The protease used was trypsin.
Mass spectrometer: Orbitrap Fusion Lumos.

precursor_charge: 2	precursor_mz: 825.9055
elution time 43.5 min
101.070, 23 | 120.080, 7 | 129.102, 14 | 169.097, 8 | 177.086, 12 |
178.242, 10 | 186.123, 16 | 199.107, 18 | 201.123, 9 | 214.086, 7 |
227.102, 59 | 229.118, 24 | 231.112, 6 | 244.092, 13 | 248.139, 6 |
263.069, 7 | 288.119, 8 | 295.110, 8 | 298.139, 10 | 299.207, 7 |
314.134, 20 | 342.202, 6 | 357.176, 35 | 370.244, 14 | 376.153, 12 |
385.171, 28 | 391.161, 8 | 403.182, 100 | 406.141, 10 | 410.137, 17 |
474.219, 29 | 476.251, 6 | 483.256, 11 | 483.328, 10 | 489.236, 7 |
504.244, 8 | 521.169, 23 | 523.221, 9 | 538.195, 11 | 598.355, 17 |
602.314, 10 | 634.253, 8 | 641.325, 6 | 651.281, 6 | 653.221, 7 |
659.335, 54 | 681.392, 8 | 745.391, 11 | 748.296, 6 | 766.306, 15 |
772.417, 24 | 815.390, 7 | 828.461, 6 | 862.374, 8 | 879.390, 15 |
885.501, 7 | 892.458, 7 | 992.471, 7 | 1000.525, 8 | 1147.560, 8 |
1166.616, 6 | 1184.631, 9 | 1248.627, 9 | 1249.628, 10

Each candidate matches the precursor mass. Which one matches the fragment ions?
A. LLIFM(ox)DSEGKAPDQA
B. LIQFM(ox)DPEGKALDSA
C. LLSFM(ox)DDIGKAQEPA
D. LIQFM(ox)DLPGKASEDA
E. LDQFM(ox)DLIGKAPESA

Answer E: LDQFM(ox)DLIGKAPESA.

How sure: near certain, 99%
Fragment annotation: 177.086 [y2 +SA], 403.182 [y4 +PE], 474.219 [y5 +A], 602.314 [y6 +K], 659.335 [y7 +G], 772.417 [y8 +I], 885.501 [y9 +L], 1000.525 [y10 +D], 1147.560 [y11 +M(ox)], 229.118 [b2 +LD], 357.176 [b3 +Q], 504.244 [b4 +F], 651.281 [b5 +M(ox)], 766.306 [b6 +D], 879.390 [b7 +L], 992.471 [b8 +I], 1248.627 [b11 +GKA], 288.119 [y3-H2O], 385.171 [y4-H2O], 641.325 [y7-H2O], 634.253 [b5-NH3], 748.296 [b6-H2O], 815.390 [b7-CH4SO], 1184.631 [b11-CH4SO], 201.123 [a2], 476.251 [a4], 169.097 [internal AP], 186.123 [internal GK], 199.107 [internal PE-CO], 227.102 [internal PE], 244.092 [internal DQ], 263.069 [internal M(ox)D], 295.110 [internal FM(ox)], 298.139 [internal APE], 299.207 [internal IGK], 314.134 [internal PES], 342.202 [internal DLI], 370.244 [internal IGKA], 376.153 [internal M(ox)DL], 391.161 [internal DQF], 410.137 [internal FM(ox)D], 489.236 [internal M(ox)DLI], 523.221 [internal FM(ox)DL], 538.195 [internal DQFM(ox)], 101.070 [imm(Q)], 120.080 [imm(F)], 1249.628 [b11 isotope]